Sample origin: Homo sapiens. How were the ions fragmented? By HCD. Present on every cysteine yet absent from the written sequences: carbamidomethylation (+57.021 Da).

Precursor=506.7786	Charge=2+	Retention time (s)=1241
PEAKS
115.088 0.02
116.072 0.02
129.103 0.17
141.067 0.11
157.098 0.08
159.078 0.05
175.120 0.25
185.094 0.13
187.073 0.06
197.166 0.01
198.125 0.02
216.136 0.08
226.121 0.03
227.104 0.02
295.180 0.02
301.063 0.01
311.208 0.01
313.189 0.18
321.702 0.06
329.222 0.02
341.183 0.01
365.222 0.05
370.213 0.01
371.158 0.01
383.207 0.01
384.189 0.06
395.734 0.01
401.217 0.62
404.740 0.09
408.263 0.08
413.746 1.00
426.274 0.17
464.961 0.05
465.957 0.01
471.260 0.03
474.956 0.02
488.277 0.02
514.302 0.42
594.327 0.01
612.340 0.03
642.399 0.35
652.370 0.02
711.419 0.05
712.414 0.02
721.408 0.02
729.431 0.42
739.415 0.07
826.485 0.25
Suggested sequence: ADPSKIPER, probability 99%
Mods: none
Formula: C43H73N13O15
Calculated mass: 1011.5349 Da
Error: +7.6 ppm
Source protein: BAR/IMD domain-containing adapter protein 2 (BAIAP2, Q9UQB8)
Protein positions: 231-239
Species: Homo sapiens
Order not fixed by the main ion series: P7-E8
Peak labels: int PS-CO = 157.098, a2 = 159.078, y1 = 175.120, int PS = 185.094, b2 = 187.073, int SK-H2O = 198.125, int SK = 216.136, int PE = 227.104, int SKI-H2O = 311.208, y5-NH3^2+ = 313.189, y5^2+ = 321.702, int SKI = 329.222, y6^2+ = 365.222, b4 = 371.158, y3-H2O = 383.207, y3-NH3 = 384.189, y3 = 401.217, y7-H2O^2+ = 404.740, y7^2+ = 413.746, int PSKI = 426.274, y8^2+ = 471.260, y4 = 514.302, b6-H2O = 594.327, b6 = 612.340, y5 = 642.399, int PSKIPE = 652.370, y6-H2O = 711.419, y6 = 729.431, y7 = 826.485